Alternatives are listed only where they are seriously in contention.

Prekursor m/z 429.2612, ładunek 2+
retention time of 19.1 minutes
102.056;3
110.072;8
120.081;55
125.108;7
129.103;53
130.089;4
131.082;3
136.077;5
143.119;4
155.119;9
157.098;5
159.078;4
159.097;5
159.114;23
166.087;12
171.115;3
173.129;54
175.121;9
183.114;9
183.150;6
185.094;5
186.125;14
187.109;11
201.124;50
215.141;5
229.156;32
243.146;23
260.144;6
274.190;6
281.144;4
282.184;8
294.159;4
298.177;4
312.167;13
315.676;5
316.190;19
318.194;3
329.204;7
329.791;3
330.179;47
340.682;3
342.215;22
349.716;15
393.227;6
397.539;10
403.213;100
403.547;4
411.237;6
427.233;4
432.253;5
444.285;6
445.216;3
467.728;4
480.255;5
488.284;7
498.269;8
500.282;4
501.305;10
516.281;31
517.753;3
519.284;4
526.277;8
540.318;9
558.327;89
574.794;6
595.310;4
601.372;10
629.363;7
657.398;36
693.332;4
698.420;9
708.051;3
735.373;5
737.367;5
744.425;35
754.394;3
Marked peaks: y2 (229.156), y3 (316.190), y4 (444.285), y5 (501.305), y6 (558.327), y7 (657.398), y7²⁺ (329.204), y8 (744.425), b2 (201.124), b7 (629.363), y3-H2O (298.177), y6-H2O (540.318), b2-H2O (183.114), b3-H2O (282.184), a2 (173.129), a7 (601.372), internal GGK (243.146), internal GGKS (330.179), internal VGGK (342.215)
Possible peptides:
* LSVGGKSPL, almost certain
Modifications: none
Elemental formula: C38H68N10O12
Calculated mass: 856.5018 Da
Precursor mass error: +7.0 ppm
Matched intensity: 46%
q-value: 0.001
Protein match: Aldehyde:ferredoxin oxidoreductase (SAMN02745219_01163, A0A1M6EA57)
Residues: 72-80
Peptide ends: one end was not made by the enzyme

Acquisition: Taxon: Desulfofundulus sp. TPOSR. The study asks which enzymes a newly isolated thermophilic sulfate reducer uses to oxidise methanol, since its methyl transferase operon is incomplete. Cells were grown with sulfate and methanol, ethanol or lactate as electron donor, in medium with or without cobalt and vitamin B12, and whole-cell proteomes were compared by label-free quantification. Conditions of this sample: strain: TPOSR (DSM 110707); genome: GCF_011393055.1; material: cells; treatment: methanol (20 mM) as electron donor; time: mid-exponential phase. The proteins underwent trypsin digestion. Spectra from Orbitrap Exploris 480, fragmentation method HCD.